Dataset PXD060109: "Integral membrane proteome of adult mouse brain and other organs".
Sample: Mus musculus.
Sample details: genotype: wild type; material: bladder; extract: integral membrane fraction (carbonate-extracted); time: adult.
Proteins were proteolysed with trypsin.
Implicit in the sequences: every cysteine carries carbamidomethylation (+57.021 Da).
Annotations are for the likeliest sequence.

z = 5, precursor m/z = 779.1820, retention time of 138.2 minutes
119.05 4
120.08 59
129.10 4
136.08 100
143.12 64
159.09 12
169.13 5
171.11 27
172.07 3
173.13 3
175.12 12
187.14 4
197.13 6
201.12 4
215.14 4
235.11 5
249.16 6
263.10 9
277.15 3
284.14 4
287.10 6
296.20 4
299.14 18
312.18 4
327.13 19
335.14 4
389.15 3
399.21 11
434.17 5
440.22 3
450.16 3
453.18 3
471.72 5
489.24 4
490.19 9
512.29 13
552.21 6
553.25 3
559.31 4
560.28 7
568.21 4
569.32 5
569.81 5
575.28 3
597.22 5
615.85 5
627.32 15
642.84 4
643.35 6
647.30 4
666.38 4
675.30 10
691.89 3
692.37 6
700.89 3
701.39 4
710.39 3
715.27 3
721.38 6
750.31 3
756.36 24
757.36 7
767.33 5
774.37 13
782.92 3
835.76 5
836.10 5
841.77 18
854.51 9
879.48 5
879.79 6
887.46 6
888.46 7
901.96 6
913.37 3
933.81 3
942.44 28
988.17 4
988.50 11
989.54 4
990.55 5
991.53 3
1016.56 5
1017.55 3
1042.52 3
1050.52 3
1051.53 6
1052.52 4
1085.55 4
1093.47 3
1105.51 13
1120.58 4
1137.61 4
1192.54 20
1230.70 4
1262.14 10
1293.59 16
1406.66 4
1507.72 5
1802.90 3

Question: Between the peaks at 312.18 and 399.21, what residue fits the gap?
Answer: Observed difference: 87.03. Matching residue: serine (S). Residue mass: 87.03.

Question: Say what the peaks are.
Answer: 175.12 -> y1 | 312.18 -> y2 | 399.21 -> y3 | 512.29 -> y4 | 627.32 -> y5 | 756.36 -> y6 | 942.44 -> y7 | 471.72 -> y7^2+ | 1105.51 -> y8 | 553.25 -> y8^2+ | 1192.54 -> y9 | 1293.59 -> y10 | 647.30 -> y10^2+ | 1406.66 -> y11 | 1507.72 -> y12 | 1802.90 -> y15 | 901.96 -> y15^2+ | 1120.58 -> y19^2+ | 1262.14 -> y21^2+ | 841.77 -> y21^3+ | 933.81 -> y23^3+ | 988.17 -> y24^3+ | 1042.52 -> y25^3+ | 171.11 -> b2 | 767.33 -> b7 | 1093.47 -> b9 | 750.31 -> b7-17 | 913.37 -> b8-17 | 143.12 -> a2 | 169.13 -> int PV-28 | 172.07 -> int GN | 173.13 -> int VT-28 | 187.14 -> int TL-28 | 197.13 -> int PV | 201.12 -> int VT | 215.14 -> int TL | 235.11 -> int FD-28 | 249.16 -> int YL-28 | 263.10 -> int FD | 277.15 -> int YL | 284.14 -> int PW | 287.10 -> int DGN | 296.20 -> int PVV | 299.14 -> int YY-28 | 327.13 -> int YY | 335.14 -> int GNY | 434.17 -> int FDGN | 440.22 -> int YYL | 450.16 -> int DGNY | 120.08 -> Imm-F | 136.08 -> Imm-Y | 159.09 -> Imm-W | 988.50 -> y24^3+ isotope

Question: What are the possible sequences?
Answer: AVFDGNYYYYLPWAHTKPVVTLTSYWEDISHR, high, 99%
Looks chimeric with: QLHELAPSIFFYLVDAEQGR, 3+, precursor 778.40. Ions: 489.24 -> y4 | 560.28 -> y5 | 675.30 -> y6 | 692.37 -> b6 | 774.37 -> y7 | 887.46 -> y8 | 989.54 -> b9 | 1050.52 -> y9